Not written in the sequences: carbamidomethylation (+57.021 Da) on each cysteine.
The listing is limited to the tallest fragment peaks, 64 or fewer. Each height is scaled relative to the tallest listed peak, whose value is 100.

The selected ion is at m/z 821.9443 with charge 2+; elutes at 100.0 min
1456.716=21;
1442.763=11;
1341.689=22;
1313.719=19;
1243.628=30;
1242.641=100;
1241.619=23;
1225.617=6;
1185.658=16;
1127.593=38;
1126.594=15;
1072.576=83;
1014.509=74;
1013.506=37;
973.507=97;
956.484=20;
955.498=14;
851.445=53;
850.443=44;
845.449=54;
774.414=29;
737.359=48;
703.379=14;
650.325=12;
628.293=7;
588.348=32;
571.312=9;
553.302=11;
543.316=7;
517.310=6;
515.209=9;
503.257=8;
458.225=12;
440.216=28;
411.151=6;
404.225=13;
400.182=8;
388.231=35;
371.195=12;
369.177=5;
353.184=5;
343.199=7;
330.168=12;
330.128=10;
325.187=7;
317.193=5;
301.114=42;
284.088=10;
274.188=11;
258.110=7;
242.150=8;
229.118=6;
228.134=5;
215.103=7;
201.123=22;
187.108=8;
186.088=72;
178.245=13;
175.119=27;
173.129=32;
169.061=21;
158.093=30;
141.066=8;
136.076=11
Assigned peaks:
175.119  y1
317.193  y3
404.225  y4
517.310  y5
588.348  y6
703.379  y7
774.414  y8
845.449  y9
973.507  y10
1072.576  y11
1185.658  y12
1313.719  y14
1442.763  y15
201.123  b2
330.168  b3
458.225  b5
571.312  b6
158.093  y1-NH3
955.498  y10-H2O
956.484  y10-NH3
440.216  b5-H2O
553.302  b6-H2O
173.129  a2
543.316  a6
228.134  internal-VQ
242.150  internal-AGL
258.110  internal-EAG
343.199  internal-AISA
371.195  internal-IEAG
Putative IDs:
  SIEAGLVQAADAISAAR (prob. 0.98)
Modifications: none | Elemental formula: C69H119N21O25 | Calculated monoisotopic mass: 1641.8686 Da | Mass error: +3.3 ppm | Backbone bonds with an ion: 13 of 16 | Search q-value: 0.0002

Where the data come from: The sample was sourced from Moorella thermoacetica ATCC 39073. Conditions of this sample: strain: ATCC 39073. The protease used was trypsin. Acquisition details: instrument Orbitrap Fusion Lumos, fragmentation HCD.